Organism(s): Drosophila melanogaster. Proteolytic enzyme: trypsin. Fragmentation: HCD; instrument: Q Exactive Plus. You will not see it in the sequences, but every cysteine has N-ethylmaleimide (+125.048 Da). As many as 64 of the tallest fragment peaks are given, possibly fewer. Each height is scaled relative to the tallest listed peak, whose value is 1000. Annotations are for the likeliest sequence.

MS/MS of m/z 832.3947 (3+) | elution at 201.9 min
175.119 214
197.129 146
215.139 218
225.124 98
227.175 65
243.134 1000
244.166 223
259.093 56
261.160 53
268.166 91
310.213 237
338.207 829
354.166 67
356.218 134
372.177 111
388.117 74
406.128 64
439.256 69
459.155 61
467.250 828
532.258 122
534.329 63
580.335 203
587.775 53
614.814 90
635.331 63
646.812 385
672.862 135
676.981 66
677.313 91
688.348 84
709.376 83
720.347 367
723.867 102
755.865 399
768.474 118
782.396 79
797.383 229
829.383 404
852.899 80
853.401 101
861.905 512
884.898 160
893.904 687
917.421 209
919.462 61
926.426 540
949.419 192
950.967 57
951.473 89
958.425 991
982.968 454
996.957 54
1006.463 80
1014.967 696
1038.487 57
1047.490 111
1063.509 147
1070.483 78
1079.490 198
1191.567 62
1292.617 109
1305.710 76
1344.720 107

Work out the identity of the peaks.
LE internal (243.13); y16++ (958.43); b3 (338.21); b4 (467.25); y17++ (1014.97); y15++ (893.90); y16-CH4SO++ (926.43); y15-CH4SO++ (861.91); y17-CH4SO++ (982.97); y14++ (829.38); y13++ (755.87); y11++ (646.81); y12++ (720.35); a3 (310.21); y14-CH4SO++ (797.38); LE-CO internal (215.14); y1 (175.12); b5 (580.34); y18++ (1079.49); y16-H2O++ (949.42); y15-H2O++ (884.90); y9 (1063.51); a2 (197.13); LLE internal (356.22); y9++ (532.26); y18-CH4SO++ (1047.49); ELE internal (372.18); y11 (1292.62); y13-CH4SO++ (723.87); b2 (225.12); y11-CH4SO++ (614.81); y12-CH4SO++ (688.35); b6 (709.38); y17-NH3++ (1006.46); y6 (782.40); y18-H2O++ (1070.48); EEM(+15.99)-H2O internal (388.12); a4 (439.26); ELE-H2O internal (354.17); LL internal (227.18); EEM(+15.99) internal (406.13); y5 (635.33); y10 (1191.57); y7 (919.46); b9-H2O (1038.49); EE internal (259.09); y10-NH3++ (587.78)

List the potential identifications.
(-17.03)-QLLELEEM(+15.99)AFTQGSHFM(+15.99)ANKR (99%)

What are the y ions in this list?
y1, y5, y6, y7, y9, y10, y11, y12, y13, y14, y15, y16, y17 and y18.

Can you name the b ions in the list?
b2, b3, b4, b5 and b6.

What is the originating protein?
U5 small nuclear ribonucleoprotein 200 kDa helicase (Brr2, Q9VUV9), residues 407 to 427.

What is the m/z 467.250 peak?
The ion b4 gives the peak at m/z 467.250; it corresponds to the first 4 residues (QLLE), charge 1+.